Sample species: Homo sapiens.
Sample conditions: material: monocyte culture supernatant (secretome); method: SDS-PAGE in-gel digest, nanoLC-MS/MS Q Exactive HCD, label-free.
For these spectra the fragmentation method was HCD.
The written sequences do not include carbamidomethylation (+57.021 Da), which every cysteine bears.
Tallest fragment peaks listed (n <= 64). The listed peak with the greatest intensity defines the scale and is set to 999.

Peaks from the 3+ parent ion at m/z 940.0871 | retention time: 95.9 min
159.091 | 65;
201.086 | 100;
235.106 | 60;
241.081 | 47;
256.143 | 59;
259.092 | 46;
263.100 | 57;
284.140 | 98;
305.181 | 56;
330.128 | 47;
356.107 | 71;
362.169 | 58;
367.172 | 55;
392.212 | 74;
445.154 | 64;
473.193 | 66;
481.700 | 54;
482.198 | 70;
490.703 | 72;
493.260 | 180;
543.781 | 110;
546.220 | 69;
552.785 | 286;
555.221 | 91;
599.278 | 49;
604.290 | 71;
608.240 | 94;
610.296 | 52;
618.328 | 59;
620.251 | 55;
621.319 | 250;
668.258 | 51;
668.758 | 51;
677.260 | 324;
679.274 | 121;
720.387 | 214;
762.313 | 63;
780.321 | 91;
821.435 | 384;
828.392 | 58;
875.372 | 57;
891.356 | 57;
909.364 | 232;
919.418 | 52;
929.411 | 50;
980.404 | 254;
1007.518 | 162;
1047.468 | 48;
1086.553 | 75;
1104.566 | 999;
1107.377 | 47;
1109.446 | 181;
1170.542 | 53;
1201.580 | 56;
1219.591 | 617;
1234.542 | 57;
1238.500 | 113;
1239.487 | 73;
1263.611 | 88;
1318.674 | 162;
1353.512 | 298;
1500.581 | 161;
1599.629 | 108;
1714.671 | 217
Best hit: SNHGPDATEAEEDFVDPWTVQTSSAK
Confidence: very high
Modified residues: none | Molecular formula: C120H176N32O47 | Cleavages seen: 18 of 25 | Protein match: Tryptophan--tRNA ligase, cytoplasmic (WARS1, P23381) | Location: 71-96 | Organism: Homo sapiens | Measured neutral mass: 2817.239 Da
Identified fragments:
305.181  y3
392.212  y4
493.260  y5
621.319  y6
720.387  y7
821.435  y8
1007.518  y9
1104.566  y10
552.785  y10^2
1219.591  y11
610.296  y11^2
1318.674  y12
608.240  b6
679.274  b7
780.321  b8
909.364  b9
980.404  b10
490.703  b10^2
1109.446  b11
555.221  b11^2
1238.500  b12
1353.512  b13
677.260  b13^2
1500.581  b14
1599.629  b15
1714.671  b16
604.290  y6-17
1086.553  y10-18
543.781  y10-18^2
1201.580  y11-18
762.313  b8-18
891.356  b9-18
481.700  b10-18^2
482.198  b10-17^2
546.220  b11-18^2
668.258  b13-18^2
201.086  int EA
235.106  int DF-28
241.081  int EE-18
256.143  int PW-28
259.092  int EE
263.100  int DF
284.140  int PW
330.128  int EAE
362.169  int DFV
445.154  int AEED
159.091  imm. W
668.758  b13-18^2 iso1